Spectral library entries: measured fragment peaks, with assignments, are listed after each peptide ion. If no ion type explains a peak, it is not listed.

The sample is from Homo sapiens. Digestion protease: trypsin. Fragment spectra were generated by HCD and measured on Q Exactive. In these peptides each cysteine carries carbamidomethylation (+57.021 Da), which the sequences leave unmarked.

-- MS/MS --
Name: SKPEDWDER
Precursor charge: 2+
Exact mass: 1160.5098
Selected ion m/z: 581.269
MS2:
84.045;8 = imm E-H2O
84.082;29 = imm K-NH3
102.056;9 = imm E
175.121;21 = y(1)+
198.126;13 = b(2)-H2O+
199.110;14 = b(2)-NH3+
216.137;35 = b(2)+
304.165;50 = y(2)+
342.133;8 = int(PED)
419.198;3 = y(3)+
473.704;52 = y(7)++
537.755;4 = y(8)++
605.274;14 = y(4)+
643.243;9 = int(PEDWD)
720.303;21 = y(5)+
849.349;14 = y(6)+
946.403;100 = y(7)+
Match confidence: 0.99